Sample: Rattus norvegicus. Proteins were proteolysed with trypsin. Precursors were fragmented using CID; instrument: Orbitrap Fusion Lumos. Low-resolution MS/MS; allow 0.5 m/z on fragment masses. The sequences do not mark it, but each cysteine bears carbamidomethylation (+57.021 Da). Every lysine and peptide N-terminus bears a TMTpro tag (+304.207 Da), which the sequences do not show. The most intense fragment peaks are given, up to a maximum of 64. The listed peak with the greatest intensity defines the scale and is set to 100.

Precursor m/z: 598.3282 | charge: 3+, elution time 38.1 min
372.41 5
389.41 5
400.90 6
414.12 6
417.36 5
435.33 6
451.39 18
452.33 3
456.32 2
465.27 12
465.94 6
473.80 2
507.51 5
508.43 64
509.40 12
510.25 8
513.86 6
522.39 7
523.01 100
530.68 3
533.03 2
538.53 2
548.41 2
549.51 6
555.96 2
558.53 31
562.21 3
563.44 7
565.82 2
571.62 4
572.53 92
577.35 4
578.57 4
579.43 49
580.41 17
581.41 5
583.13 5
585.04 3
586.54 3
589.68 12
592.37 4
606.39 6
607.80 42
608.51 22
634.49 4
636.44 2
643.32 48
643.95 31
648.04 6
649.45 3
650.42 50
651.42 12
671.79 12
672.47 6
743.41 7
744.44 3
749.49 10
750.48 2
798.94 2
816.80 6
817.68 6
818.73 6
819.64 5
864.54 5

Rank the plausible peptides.
SVDHGEDVAAGK (firm, 99%)

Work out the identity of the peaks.
451.39  y1
452.33  y1 iso1
465.27  b6^2
508.43  y2
509.40  y2 iso1
523.01  b7^2
572.53  b8^2
579.43  y3
580.41  y3 iso1
606.39  b3
607.80  b9^2
643.32  b10^2
650.42  y4
651.42  y4 iso1
671.79  b11^2
743.41  b4
744.44  b4 iso1
749.49  y5
750.48  y5 iso1
864.54  y6

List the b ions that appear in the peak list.
b3, b4, b6, b7, b8, b9, b10 and b11.